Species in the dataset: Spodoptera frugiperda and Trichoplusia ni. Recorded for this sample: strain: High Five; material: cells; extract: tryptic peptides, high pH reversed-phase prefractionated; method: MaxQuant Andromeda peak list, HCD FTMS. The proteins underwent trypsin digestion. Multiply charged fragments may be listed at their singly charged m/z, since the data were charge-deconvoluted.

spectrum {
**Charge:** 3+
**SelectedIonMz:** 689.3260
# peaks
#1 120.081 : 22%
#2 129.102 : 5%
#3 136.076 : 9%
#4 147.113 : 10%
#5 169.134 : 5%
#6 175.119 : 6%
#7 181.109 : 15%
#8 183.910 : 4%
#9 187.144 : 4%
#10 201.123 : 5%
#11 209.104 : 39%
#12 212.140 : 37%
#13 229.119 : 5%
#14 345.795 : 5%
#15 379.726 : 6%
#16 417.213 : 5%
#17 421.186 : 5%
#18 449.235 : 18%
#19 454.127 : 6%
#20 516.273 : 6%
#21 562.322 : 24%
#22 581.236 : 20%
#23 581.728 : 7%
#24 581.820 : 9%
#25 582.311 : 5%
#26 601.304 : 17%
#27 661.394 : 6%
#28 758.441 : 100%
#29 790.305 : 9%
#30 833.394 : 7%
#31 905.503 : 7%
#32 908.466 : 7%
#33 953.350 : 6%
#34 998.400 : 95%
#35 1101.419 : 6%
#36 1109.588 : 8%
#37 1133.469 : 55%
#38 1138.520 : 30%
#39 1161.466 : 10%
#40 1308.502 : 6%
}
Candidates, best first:
- HAPDIHN(-17.03)DDYFPVLGASSK	0.70
- none of these	0.30
Peak annotations: 758.441 is y(8) | 998.400 is b(9) | 1133.469 is a(10) | 209.104 is b(2) | 562.322 is y(6) | 120.081 is F immonium | 581.236 is b(10)^2 | 449.235 is y(5) | 181.109 is a(2) | 147.113 is y(1) | 1161.466 is b(10) | 136.076 is Y immonium | 905.503 is y(9) | 379.726 is y(8)^2 | 661.394 is y(7) | 201.123 is internal DI-CO | 421.186 is b(4) | 229.119 is internal DI | 129.102 is y(1)-H2O